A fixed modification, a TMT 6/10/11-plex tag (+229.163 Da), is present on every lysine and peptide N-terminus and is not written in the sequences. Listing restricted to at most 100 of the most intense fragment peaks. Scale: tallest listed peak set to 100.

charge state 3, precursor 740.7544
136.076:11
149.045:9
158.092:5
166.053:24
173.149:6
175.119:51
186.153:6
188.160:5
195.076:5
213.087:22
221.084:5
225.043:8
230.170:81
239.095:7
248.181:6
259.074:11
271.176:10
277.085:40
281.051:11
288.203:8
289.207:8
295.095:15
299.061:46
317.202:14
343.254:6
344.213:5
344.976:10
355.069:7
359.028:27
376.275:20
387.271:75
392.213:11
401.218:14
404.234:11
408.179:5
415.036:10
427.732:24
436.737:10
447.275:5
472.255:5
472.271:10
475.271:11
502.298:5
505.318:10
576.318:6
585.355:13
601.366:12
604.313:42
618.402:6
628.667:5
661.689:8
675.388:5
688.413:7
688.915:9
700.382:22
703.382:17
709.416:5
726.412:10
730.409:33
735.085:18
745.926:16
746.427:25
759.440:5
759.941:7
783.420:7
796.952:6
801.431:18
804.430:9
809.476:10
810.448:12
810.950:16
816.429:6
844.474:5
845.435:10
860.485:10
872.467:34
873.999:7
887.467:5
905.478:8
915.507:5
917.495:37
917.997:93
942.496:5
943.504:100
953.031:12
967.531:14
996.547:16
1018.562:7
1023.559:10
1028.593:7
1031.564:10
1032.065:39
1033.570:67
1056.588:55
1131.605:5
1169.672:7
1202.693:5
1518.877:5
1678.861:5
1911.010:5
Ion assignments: 158.092 (y1-NH3), 175.119 (y1), 230.170 (intact tag), 271.176 (y2-NH3), 288.203 (y2), 289.207 (a1), 317.202 (b1), 387.271 (y3), 404.234 (b2), 447.275 (a3), 475.271 (b3), 502.298 (y4), 576.318 (a4), 601.366 (y5), 604.313 (b4), 675.388 (a5), 688.413 (b9++), 688.915 (b9++ isotope), 703.382 (b5), 730.409 (y6), 735.085 (parent-NH3+++), 745.926 (b10++), 746.427 (b10++ isotope), 759.440 (y11++), 759.941 (y11++ isotope), 804.430 (b6), 810.448 (b11++), 810.950 (b11++ isotope), 845.435 (y7), 887.467 (b7-H2O), 905.478 (b7), 917.495 (b13++), 1018.562 (b8), 1202.693 (y8)
Candidates, best first:
- SSAEVTTLKDEVDVLR | 99%
Chemical formula: C90[13C]8H168N22[15N]2O33
Calculated monoisotopic mass: 2219.2415 Da
Explained intensity: 36%
Protein match: Protein hook (hook, Q24185)
Species: Drosophila melanogaster
Observed mass: 2219.241 Da
Stretches of unproven order: none

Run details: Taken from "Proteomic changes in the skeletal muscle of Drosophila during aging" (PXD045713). The specimen is from Drosophila melanogaster. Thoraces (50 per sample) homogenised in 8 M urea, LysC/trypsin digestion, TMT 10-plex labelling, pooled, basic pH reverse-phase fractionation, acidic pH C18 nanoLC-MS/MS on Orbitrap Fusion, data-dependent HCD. The proteins were cleaved with trypsin. Acquisition: HCD on Orbitrap Fusion.